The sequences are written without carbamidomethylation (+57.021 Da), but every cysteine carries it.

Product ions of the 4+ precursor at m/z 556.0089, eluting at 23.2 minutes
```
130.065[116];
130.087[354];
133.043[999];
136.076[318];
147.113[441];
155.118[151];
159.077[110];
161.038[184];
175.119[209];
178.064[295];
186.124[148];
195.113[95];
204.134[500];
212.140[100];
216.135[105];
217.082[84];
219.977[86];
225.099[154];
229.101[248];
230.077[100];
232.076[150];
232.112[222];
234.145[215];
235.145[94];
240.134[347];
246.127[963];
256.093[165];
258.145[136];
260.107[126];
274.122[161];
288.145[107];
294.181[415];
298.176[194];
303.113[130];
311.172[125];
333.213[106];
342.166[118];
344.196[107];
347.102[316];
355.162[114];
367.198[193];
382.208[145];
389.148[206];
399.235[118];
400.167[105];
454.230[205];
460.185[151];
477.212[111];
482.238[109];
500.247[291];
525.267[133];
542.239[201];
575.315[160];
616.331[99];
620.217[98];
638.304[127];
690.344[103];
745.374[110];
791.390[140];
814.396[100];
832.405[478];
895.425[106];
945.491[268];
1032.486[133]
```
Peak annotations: 147.113 y1; 204.134 y2; 367.198 y3; 454.230 y4; 525.267 y5; 895.425 y8; 1032.486 y9; 258.145 b2; 130.087 y1-NH3; 186.124 y2-H2O; 240.134 b2-H2O; 311.172 b3-H2O; 382.208 b4-H2O; 542.239 b5-H2O; 303.113 int. AAC; 133.043 imm C(cam); 136.076 imm Y
Possible sequences:
1. EKAACVCQELHNQQASYGK (90%)
Mass error: +0.6 ppm | Share of listed intensity explained: 36% | Cleavages seen: 8 of 18 | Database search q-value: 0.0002 | From protein: Serotransferrin (TF, P27425) | Location: 619-637 | Residues whose order the peaks leave open: E1-K2, A3-L10, N12-Q14

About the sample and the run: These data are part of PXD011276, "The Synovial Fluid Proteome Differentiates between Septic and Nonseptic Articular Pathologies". The sample material stems from Equus caballus. The study profiles the equine synovial fluid proteome to find protein markers that separate septic from non-septic joint disease, and osteoarthritis from osteochondrosis. Synovial fluid from clinically diagnosed horses and from healthy abattoir joints was compared by label-free quantitative proteomics. The runs here cover the healthy, osteoarthritis and osteochondrosis groups. Conditions of this sample: material: synovial fluid; health: osteoarthritis; extract: ProteoMiner low-abundance protein enrichment, on-bead tryptic digest. Digestion was done with trypsin. Source instrument: Q Exactive.